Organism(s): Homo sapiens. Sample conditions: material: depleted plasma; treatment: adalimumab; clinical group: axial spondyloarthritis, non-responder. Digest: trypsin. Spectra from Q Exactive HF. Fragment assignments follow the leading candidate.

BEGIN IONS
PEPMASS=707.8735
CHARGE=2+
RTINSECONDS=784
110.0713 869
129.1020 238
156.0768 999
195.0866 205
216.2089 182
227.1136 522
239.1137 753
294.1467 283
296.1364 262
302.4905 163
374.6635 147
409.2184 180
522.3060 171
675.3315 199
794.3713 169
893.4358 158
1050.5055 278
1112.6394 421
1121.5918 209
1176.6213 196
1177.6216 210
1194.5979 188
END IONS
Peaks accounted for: 110.0713 imm H | 129.1020 y1-H2O | 195.0866 HG internal | 239.1137 b2 | 294.1467 y2 | 296.1364 b3 | 409.2184 b4 | 522.3060 b5 | 794.3713 y6 | 893.4358 y7 | 1121.5918 b10 | 1176.6213 y10 | 1177.6216 y10 M+1
Candidate: THGLLVKQEDM[Oxidation]K (0.99)
Modified residues: oxidation on M11
Formula: C60H103N17O20S
Calculated monoisotopic mass: 1413.7286 Da
Error: +2.7 ppm
Explained intensity: 56%
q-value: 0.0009
Measured neutral mass: 1413.732 Da
Termini: one end was not made by the enzyme